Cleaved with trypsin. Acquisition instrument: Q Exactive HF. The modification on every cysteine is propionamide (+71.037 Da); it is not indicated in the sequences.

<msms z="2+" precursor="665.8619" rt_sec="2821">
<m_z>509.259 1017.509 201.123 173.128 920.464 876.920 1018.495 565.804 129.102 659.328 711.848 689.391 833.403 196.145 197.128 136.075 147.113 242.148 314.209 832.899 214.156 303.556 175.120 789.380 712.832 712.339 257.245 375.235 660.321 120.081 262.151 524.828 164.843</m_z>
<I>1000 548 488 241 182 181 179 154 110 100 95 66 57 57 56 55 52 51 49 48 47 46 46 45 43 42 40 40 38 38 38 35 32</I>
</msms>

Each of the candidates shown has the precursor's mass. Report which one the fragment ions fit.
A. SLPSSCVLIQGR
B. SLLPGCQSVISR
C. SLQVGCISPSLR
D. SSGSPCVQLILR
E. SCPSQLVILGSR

Answer: B (SLLPGCQSVISR). Matched b and y ion counts: 3 for A, 10 for B, 5 for C, 1 for D and 2 for E.

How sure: almost certain, 99%
Peak assignments: 173.128 a2; 175.120 y1; 201.123 b2; 262.151 y2; 314.209 b3; 375.235 y3; 509.259 y9++; 565.804 y10++; 689.391 y6; 920.464 y8; 1017.509 y9